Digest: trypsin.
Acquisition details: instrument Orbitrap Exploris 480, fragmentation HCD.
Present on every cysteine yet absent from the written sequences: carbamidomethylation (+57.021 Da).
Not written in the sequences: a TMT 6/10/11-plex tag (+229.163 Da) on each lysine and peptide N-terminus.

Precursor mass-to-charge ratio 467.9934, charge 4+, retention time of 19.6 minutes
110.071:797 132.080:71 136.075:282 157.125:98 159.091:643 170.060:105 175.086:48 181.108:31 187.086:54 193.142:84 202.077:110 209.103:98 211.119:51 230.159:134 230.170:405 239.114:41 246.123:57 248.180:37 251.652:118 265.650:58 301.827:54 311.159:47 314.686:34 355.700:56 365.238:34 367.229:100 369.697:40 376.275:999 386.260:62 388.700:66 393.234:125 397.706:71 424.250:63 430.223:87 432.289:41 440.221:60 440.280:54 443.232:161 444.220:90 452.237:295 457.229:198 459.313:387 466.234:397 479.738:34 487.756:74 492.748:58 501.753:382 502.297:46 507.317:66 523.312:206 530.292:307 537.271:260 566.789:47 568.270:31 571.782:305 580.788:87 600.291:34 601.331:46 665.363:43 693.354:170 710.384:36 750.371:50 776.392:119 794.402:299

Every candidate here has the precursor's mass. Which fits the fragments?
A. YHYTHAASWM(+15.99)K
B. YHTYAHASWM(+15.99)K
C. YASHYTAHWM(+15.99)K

The peptide is YHYTHAASWM(+15.99)K (A). A count of matched b and y ions gives 13 for A, 10 for B and 5 for C.

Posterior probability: 98%
Ion assignments: 376.275 -> y1, 110.071 -> H immonium, 159.091 -> W immonium, 230.170 -> cleaved tag, 466.234 -> b5 2+, 459.313 -> y2-CH4SO, 501.753 -> b6 2+, 530.292 -> b2, 571.782 -> b8-H2O 2+, 794.402 -> b4, 136.075 -> Y immonium, 537.271 -> b7 2+, 523.312 -> y2, 457.229 -> b5-H2O 2+, 693.354 -> b3, 393.234 -> b1, 776.392 -> b4-H2O, 209.103 -> int. HA, 580.788 -> b8 2+, 397.706 -> b4 2+, 388.700 -> b4-H2O 2+, 492.748 -> b6-H2O 2+, 265.650 -> b2 2+, 211.119 -> int. TH-CO, 311.159 -> b5 3+, 502.297 -> a2, 665.363 -> a3, 239.114 -> int. TH, 365.238 -> a1, 181.108 -> int. HA-CO